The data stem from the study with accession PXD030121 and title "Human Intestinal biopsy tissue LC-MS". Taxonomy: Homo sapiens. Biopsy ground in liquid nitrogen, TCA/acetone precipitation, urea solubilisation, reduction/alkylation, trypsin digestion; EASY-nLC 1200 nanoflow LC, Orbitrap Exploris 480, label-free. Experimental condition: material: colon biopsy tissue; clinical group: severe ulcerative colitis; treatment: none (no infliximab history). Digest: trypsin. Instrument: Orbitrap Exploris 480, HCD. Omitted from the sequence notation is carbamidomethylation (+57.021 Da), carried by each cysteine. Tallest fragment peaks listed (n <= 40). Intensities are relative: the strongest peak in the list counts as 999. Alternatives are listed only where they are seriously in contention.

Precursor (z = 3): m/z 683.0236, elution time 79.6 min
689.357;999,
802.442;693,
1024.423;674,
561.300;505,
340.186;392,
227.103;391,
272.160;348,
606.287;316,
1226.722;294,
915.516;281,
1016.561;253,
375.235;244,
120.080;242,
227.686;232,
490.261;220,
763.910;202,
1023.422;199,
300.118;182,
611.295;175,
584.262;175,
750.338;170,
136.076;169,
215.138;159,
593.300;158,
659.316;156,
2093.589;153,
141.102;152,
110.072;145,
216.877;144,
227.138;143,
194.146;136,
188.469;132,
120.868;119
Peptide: SALYSPSDPLTLLQADTVR
Est. probability: 0.99
Modifications: none
Formula: C90H147N23O31
Theoretical neutral mass: 2046.0633 Da
Mass error: -7.0 ppm
Intensity explained: 49%
Backbone bonds with an ion: 9 of 18
Protein: Sulfhydryl oxidase 1 (QSOX1, O00391)
Position in protein: 33-51
Measured neutral mass: 2046.049 Da
Order not fixed by the main ion series: S1-L3, Y4-D8, P9-L10, T17-R19
Peak annotations:
136.076	Y immonium
215.138	internal-LT
272.160	b3
300.118	internal-PSD
375.235	y3
490.261	y4
561.300	y5
689.357	y6
802.442	y7
915.516	y8
1016.561	y9
1226.722	y11